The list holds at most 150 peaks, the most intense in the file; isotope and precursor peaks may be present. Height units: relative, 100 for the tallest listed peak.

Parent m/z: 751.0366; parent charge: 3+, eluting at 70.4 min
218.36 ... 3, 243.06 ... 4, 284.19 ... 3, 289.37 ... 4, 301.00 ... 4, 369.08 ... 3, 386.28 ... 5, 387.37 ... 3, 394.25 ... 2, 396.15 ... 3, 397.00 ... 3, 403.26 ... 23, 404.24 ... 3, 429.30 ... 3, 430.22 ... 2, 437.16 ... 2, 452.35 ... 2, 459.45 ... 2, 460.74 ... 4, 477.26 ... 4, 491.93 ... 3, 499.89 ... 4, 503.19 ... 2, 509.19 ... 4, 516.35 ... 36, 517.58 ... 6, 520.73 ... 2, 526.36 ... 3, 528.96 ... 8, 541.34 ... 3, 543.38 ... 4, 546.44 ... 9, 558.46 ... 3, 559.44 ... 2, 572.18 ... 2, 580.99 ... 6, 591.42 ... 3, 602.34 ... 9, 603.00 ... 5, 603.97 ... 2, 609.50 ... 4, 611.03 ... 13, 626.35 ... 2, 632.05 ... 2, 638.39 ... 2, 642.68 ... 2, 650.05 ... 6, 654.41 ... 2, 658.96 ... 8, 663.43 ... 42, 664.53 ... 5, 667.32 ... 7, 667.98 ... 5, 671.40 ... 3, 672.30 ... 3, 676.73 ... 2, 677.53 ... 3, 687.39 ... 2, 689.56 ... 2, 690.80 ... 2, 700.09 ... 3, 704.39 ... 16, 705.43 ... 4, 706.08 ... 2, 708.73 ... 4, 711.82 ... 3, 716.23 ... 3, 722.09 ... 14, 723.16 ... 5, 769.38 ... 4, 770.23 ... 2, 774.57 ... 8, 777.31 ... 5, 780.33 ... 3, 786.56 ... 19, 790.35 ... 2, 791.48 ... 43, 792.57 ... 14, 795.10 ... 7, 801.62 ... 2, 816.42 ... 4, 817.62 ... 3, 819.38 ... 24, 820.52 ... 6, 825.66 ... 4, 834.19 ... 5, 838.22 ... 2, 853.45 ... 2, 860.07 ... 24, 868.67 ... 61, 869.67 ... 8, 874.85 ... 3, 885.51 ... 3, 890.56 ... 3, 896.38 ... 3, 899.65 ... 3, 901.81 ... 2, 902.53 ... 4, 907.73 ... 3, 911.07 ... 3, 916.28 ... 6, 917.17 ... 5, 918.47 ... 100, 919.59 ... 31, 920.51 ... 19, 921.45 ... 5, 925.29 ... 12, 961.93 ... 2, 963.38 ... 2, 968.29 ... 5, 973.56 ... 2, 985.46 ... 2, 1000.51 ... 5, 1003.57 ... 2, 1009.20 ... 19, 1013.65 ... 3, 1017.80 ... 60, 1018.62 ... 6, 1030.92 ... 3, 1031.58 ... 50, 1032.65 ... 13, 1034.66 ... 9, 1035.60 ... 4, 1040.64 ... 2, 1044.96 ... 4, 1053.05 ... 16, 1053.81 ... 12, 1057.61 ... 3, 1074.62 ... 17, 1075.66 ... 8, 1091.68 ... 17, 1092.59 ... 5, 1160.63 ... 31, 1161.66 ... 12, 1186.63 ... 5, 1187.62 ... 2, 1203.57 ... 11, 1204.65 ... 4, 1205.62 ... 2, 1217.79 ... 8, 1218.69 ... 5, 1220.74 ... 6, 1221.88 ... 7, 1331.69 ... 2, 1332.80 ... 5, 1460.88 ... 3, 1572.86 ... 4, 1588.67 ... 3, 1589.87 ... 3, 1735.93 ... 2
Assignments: -
Best hit: unknown

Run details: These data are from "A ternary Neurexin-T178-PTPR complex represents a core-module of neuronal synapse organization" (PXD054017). Species in the dataset: Mus musculus and Rattus norvegicus. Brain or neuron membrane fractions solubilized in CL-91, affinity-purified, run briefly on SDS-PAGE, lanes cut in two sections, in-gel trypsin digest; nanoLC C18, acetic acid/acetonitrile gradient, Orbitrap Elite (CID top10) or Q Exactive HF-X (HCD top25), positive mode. Recorded for this sample: material: brain membrane fraction; treatment: affinity purification with anti-CBLN4; method: Orbitrap Elite, CID top10. The enzyme used for digestion was trypsin. Fragmentation was done with CID. MS2 resolution: low (0.5 m/z tolerance).